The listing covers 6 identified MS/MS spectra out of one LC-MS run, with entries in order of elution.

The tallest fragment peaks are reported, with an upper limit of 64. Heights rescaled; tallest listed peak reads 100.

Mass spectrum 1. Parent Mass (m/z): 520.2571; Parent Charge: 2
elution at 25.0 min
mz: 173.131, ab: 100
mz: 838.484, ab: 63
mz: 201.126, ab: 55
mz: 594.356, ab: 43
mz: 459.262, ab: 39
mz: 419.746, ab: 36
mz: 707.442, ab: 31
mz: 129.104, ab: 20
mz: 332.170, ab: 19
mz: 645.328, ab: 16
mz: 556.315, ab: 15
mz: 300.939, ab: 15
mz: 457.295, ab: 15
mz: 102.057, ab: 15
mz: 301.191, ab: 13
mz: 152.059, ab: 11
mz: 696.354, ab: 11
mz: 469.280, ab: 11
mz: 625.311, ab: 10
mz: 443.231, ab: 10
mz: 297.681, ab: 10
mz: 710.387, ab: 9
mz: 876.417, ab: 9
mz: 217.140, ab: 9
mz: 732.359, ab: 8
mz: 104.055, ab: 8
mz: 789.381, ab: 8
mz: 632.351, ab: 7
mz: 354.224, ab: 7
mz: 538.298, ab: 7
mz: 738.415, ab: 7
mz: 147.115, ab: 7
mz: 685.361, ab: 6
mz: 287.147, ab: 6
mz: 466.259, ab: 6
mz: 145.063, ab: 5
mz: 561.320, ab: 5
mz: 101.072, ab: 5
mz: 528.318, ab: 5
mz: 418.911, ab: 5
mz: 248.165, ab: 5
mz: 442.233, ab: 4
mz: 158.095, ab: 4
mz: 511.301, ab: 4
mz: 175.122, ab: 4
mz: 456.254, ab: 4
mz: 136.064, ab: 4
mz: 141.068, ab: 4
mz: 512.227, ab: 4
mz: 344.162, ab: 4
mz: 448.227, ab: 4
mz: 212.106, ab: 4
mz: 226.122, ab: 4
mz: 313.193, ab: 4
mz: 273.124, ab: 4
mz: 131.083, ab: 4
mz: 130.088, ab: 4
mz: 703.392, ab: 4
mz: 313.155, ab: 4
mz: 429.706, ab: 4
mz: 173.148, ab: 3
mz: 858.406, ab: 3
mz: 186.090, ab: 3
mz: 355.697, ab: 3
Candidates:
1. GTNAALM[+15.9949]M[+15.9949]AK: 0.99
PTMs: oxidation on M7 and oxidation on M8 | Measured neutral mass: 1038.500 Da | Order not fixed by the main ion series: G1-N3, M7-A9
What each peak is: 104.055 is imm. M | 129.104 is y1-H2O | 130.088 is y1-NH3 | 131.083 is a2 | 141.068 is b2-H2O | 147.115 is y1 | 201.126 is y2-NH3 | 273.124 is b3 | 344.162 is b4 | 448.227 is y4-CH4SO | 512.227 is y4 | 625.311 is y5 | 632.351 is y6-CH4SO | 696.354 is y6 | 703.392 is y7-CH4SO
Probably co-isolated: TVMLHRPGK, 2+, precursor 519.81. Ions: 301.191 is y3 | 332.170 is b3 | 457.295 is y4 | 594.356 is y5 | 707.442 is y6 | 738.415 is b6 | 838.484 is y7

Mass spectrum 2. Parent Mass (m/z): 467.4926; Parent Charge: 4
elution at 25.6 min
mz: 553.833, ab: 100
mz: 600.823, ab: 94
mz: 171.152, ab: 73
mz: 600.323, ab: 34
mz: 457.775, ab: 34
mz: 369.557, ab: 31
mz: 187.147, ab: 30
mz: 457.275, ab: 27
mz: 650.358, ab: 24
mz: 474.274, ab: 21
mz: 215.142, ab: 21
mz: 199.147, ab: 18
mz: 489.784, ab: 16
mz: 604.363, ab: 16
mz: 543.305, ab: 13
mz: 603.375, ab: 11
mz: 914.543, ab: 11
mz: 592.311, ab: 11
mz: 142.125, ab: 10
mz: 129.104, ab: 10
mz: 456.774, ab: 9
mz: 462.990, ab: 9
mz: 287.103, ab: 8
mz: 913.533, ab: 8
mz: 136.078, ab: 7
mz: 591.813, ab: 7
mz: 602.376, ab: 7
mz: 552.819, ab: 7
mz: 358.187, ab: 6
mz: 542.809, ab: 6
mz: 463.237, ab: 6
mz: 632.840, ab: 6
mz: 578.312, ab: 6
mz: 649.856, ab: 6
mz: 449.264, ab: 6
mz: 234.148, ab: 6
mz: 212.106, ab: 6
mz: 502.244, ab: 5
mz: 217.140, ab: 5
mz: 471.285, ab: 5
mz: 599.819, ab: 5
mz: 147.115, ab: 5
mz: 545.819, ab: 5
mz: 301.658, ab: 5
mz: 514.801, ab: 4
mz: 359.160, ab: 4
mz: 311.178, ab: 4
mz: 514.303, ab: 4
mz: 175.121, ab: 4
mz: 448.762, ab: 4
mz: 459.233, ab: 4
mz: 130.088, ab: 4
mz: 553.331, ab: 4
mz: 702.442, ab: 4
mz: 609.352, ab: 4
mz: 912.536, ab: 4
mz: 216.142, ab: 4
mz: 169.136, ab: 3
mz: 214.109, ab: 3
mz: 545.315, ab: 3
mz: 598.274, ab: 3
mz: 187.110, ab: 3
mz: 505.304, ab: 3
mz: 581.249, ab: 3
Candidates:
1. RSNSGTC[+57.0215]YNQRPIVSK: 0.90
PTMs: carbamidomethylation on C7 | Measured neutral mass: 1865.941 Da | Order not fixed by the main ion series: R1-N3, S4-G5, N9-V14
What each peak is: 129.104 is y1-H2O | 130.088 is y1-NH3 | 136.078 is imm. Y | 147.115 is y1 | 214.109 is b4-H2O 2+ | 215.142 is y4-NH3 2+ | 234.148 is y2 | 358.187 is b3 | 462.990 is prec-H2O 4+ | 463.237 is prec-NH3 4+ | 471.285 is y8 2+ | 502.244 is b5 | 552.819 is y9 2+ | 632.840 is y10 2+

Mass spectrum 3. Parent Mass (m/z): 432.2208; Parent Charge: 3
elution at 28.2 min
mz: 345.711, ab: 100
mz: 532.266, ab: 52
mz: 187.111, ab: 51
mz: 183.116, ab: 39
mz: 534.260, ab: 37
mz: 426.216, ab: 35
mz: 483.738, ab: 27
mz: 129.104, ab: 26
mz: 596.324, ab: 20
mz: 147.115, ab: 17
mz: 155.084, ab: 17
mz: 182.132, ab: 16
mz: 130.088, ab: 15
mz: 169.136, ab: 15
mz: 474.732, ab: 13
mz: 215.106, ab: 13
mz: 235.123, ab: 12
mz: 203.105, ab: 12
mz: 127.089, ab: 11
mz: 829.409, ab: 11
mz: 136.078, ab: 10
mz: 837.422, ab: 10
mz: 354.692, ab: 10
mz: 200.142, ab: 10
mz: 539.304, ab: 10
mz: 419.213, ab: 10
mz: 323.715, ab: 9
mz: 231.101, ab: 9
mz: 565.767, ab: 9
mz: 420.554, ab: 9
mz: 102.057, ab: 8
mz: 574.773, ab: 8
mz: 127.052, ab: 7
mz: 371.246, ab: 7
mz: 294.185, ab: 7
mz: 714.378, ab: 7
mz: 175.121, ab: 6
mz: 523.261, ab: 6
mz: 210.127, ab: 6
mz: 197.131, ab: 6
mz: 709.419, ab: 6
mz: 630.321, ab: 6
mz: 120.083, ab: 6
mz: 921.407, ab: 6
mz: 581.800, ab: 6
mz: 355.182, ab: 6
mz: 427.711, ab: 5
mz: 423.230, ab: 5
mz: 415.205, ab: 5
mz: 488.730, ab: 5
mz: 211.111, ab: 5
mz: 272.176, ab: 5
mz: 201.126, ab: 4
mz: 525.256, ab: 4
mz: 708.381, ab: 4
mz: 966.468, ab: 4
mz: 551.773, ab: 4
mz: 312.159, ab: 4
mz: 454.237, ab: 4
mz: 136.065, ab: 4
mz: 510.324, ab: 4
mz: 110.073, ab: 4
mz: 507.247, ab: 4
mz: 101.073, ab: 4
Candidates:
1. QVTEEERFEK: 0.99
PTMs: none | Measured neutral mass: 1293.641 Da | Order not fixed by the main ion series: Q1-V2, E6-R7, F8-E9
What each peak is: 101.073 is a1 | 102.057 is imm. E | 120.083 is imm. F | 129.104 is y1-H2O | 130.088 is y1-NH3 | 147.115 is y1 | 200.142 is a2 | 210.127 is b2-H2O | 211.111 is b2-NH3 | 312.159 is b3-NH3 | 354.692 is y5 2+ | 419.213 is y6 2+ | 423.230 is y3 | 426.216 is prec-H2O 3+ | 427.711 is b7-H2O 2+ | 474.732 is y7-H2O 2+ | 483.738 is y7 2+ | 525.256 is y8-H2O 2+ | 534.260 is y8 2+ | 565.767 is b9-H2O 2+ | 574.773 is b9 2+ | 708.381 is y5 | 837.422 is y6 | 966.468 is y7

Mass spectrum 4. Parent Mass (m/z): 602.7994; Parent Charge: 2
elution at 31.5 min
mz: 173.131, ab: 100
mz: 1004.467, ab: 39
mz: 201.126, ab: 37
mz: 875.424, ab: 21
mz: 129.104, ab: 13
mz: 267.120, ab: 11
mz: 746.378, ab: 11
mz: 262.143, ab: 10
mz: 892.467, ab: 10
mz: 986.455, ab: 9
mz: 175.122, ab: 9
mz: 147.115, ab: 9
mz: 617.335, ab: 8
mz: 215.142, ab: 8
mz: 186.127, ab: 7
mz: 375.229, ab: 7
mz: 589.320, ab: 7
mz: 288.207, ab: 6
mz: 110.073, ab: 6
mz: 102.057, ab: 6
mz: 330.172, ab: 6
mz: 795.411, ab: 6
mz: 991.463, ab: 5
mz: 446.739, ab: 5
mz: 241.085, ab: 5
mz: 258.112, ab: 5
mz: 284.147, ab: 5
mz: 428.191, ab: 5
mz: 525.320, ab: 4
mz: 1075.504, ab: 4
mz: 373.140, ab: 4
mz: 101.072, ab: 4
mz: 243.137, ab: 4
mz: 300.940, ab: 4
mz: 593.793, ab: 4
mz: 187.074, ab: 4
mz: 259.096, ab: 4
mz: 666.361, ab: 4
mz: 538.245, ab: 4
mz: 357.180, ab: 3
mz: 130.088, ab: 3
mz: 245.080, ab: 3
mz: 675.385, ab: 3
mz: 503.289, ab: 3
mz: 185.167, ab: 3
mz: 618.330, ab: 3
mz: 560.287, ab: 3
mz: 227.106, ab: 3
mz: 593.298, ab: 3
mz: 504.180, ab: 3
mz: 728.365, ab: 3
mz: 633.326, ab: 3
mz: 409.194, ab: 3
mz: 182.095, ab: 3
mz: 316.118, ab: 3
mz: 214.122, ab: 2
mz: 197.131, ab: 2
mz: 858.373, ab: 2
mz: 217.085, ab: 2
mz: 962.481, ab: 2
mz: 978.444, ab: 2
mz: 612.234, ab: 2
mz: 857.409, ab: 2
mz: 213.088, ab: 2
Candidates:
1. SLEEENQLDK: 0.99
PTMs: none | Measured neutral mass: 1203.584 Da | Order not fixed by the main ion series: S1-L2
What each peak is: 101.072 is imm. Q | 102.057 is imm. E | 129.104 is y1-H2O | 130.088 is y1-NH3 | 147.115 is y1 | 173.131 is a2 | 201.126 is b2 | 215.142 is internal LE-CO | 241.085 is internal EE-H2O | 243.137 is internal LE | 259.096 is internal EE | 262.143 is y2 | 330.172 is b3 | 357.180 is internal QLD | 373.140 is internal EEN | 375.229 is y3 | 503.289 is y4 | 593.793 is prec-H2O 2+ | 617.335 is y5 | 728.365 is y6-H2O | 746.378 is y6 | 857.409 is y7-H2O | 875.424 is y7 | 986.455 is y8-H2O | 1004.467 is y8

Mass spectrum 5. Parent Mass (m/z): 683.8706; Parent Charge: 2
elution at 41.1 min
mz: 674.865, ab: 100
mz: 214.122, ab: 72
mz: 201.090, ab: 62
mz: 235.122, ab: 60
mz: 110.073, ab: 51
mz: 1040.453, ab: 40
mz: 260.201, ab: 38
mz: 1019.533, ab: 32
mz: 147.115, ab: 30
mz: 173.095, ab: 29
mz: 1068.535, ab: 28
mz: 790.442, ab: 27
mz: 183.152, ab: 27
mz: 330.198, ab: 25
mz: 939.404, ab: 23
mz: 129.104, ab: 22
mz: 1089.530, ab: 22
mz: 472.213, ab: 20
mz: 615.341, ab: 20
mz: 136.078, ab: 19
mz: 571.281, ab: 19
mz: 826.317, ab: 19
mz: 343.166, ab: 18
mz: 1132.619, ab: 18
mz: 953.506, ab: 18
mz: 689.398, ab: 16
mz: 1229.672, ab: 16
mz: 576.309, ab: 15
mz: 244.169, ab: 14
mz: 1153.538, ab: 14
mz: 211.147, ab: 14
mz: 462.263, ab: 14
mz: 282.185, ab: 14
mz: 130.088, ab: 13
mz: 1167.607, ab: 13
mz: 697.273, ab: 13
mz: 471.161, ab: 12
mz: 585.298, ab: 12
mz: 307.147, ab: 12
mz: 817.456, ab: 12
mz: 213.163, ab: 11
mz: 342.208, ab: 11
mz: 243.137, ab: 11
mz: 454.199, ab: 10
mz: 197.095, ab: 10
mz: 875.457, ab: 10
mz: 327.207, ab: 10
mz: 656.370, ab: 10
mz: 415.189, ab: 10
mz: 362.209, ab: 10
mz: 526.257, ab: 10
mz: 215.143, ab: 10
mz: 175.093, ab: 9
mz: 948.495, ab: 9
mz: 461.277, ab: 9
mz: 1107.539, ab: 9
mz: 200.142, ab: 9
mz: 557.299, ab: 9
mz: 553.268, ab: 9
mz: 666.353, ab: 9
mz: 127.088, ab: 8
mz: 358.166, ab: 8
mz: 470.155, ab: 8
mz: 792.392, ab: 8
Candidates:
1. HPIAMGNAISDLK: 0.99
PTMs: none | Measured neutral mass: 1365.727 Da | Order not fixed by the main ion series: G6-A8, S10-D11
What each peak is: 110.073 is imm. H | 129.104 is y1-H2O | 130.088 is y1-NH3 | 147.115 is y1 | 235.122 is b2 | 260.201 is y2 | 282.185 is internal PIA | 330.198 is b3-H2O | 462.263 is y4 | 615.341 is y12 2+ | 674.865 is prec-H2O 2+ | 792.392 is b8 | 817.456 is y8 | 948.495 is y9 | 1019.533 is y10 | 1089.530 is b11-H2O | 1107.539 is b11 | 1132.619 is y11 | 1229.672 is y12
Probably co-isolated: AEVDYTIDVQSK, 2+, precursor 684.35. Ions: 201.090 is b2 | 362.209 is y3 | 415.189 is b4 | 461.277 is y4 | 576.309 is y5 | 790.442 is y7 | 953.506 is y8 | 1068.535 is y9 | 1167.607 is y10

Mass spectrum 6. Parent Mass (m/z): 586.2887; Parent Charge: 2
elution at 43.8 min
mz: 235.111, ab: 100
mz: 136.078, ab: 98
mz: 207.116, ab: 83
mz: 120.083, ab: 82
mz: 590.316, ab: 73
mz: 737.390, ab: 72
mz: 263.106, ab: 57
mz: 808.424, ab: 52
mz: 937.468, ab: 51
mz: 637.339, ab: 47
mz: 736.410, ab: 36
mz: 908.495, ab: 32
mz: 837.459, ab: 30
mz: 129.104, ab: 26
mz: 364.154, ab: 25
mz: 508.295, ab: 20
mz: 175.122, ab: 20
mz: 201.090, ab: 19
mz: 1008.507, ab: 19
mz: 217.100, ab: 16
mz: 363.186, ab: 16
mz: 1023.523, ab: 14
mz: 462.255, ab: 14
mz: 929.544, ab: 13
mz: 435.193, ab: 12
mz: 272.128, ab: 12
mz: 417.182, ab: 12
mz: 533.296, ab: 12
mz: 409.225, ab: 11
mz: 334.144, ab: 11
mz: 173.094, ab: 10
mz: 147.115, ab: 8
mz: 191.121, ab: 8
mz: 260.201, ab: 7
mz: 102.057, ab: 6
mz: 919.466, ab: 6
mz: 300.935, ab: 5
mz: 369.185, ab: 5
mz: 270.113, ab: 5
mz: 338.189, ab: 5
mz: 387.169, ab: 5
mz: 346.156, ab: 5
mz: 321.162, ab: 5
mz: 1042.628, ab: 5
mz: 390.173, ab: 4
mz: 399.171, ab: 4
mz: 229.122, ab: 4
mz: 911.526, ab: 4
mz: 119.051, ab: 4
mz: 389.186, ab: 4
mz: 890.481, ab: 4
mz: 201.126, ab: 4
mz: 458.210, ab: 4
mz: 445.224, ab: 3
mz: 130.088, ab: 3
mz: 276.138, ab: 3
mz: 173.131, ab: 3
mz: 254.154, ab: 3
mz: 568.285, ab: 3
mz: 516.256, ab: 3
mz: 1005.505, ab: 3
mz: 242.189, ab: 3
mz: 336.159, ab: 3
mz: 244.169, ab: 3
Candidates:
1. YAEAFGAVGMR: 0.99
PTMs: none | Measured neutral mass: 1170.563 Da | Order not fixed by the main ion series: G9-M10
What each peak is: 102.057 is imm. E | 120.083 is imm. F | 136.078 is imm. Y | 173.094 is internal AE-CO | 175.122 is y1 | 201.090 is internal AE | 207.116 is a2 | 217.100 is b2-H2O | 235.111 is b2 | 272.128 is internal AEA | 276.138 is internal AFG | 336.159 is a3 | 346.156 is y3-NH3 | 363.186 is y3 | 364.154 is b3 | 417.182 is b4-H2O | 435.193 is b4 | 445.224 is y4-NH3 | 462.255 is y4 | 533.296 is y5 | 590.316 is y6 | 737.390 is y7 | 808.424 is y8 | 919.466 is y9-H2O | 937.468 is y9 | 1008.507 is y10
Probably co-isolated: FDATVEVAYR, 2+, precursor 585.80. Ions: 263.106 is b2 | 334.144 is b3 | 338.189 is y2 | 409.225 is y3 | 508.295 is y4 | 637.339 is y5 | 736.410 is y6 | 837.459 is y7 | 908.495 is y8 | 1023.523 is y9

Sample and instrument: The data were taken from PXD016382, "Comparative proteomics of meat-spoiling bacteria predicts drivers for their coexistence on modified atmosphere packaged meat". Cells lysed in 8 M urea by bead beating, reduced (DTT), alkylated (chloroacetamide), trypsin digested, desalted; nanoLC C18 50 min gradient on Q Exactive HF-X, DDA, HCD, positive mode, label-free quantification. Recorded for this sample: material: bacterial cells; medium: meat simulation medium; time: exponential growth phase. Protease for the digest: trypsin. MS2 spectra: HCD, acquired on Q Exactive HF-X.